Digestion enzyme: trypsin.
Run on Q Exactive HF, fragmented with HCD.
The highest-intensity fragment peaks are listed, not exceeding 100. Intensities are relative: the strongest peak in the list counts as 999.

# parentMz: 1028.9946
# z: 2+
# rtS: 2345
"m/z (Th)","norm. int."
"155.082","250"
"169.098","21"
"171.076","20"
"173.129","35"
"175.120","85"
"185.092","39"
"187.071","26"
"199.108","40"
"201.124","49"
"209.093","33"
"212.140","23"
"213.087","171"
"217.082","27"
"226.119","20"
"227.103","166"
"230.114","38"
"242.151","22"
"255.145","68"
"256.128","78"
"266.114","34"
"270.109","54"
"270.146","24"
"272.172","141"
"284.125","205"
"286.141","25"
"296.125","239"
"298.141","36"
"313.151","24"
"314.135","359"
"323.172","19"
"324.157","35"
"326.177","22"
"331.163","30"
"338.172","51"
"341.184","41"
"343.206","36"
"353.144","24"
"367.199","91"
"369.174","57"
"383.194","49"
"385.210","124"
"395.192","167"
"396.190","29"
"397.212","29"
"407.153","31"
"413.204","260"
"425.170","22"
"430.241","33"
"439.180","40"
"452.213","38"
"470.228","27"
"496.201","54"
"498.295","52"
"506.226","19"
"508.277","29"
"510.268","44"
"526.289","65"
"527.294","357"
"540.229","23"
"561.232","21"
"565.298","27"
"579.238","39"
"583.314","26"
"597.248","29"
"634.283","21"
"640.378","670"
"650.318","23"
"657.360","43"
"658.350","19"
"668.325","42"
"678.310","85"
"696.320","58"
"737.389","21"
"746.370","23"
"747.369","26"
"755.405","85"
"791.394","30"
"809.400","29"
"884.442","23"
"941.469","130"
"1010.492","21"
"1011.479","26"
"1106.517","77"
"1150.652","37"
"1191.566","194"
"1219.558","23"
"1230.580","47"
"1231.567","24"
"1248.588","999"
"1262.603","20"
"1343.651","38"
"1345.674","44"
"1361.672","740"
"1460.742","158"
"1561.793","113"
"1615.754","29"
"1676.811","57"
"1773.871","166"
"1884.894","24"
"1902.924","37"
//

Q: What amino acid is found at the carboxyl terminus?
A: R = arginine.

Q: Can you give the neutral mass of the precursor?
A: First m/z − 1.00728, then × 2: 2055.975 Da.

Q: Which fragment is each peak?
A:
- 175.120: y1 +R
- 272.172: y2 +P
- 343.206: y3 +A
- 430.241: y4 +S
- 527.294: y5 +P
- 640.378: y6 +L
- 755.405: y7 +D
- 884.442: y8 +E
- 941.469: y9 +G
- 1191.566: y11 +YS
- 1248.588: y12 +G
- 1361.672: y13 +I
- 1460.742: y14 +V
- 1561.793: y15 +T
- 1676.811: y16 +D
- 1773.871: y17 +P
- 1902.924: y18 +E
- 155.082: b2 +GP
- 284.125: b3 +E
- 496.201: b5 +PD
- 597.248: b6 +T
- 696.320: b7 +V
- 809.400: b8 +I
- 255.145: y2-17
- 510.268: y5-17
- 737.389: y7-18
- 1010.492: y10-18
- 1230.580: y12-18
- 1231.567: y12-17
- 1343.651: y13-18
- 1884.894: y18-18
- 266.114: b3-18
- 579.238: b6-18
- 678.310: b7-18
- 791.394: b8-18
- 1011.479: b10-18
- 256.128: a3
- 668.325: a7
- 169.098: AP internal
- 173.129: TV-28 internal
- 185.092: PS internal
- 187.071: GE internal
- 199.108: PE-28 internal
- 201.124: TV internal
- 209.093: PE-18 internal
- 213.087: PD internal
- 217.082: DT internal
- 227.103: PE internal
- 296.125: PDT-18 internal
- 314.135: PDT internal
- 324.157: PEP internal
- 413.204: PDTV internal
- 439.180: PEPD internal
- 526.289: PDTVI internal
- 540.229: PEPDT internal

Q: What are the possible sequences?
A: GPEPDTVIGYSGEDLPSAPR (near certain, 99%)

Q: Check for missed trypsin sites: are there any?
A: There are none.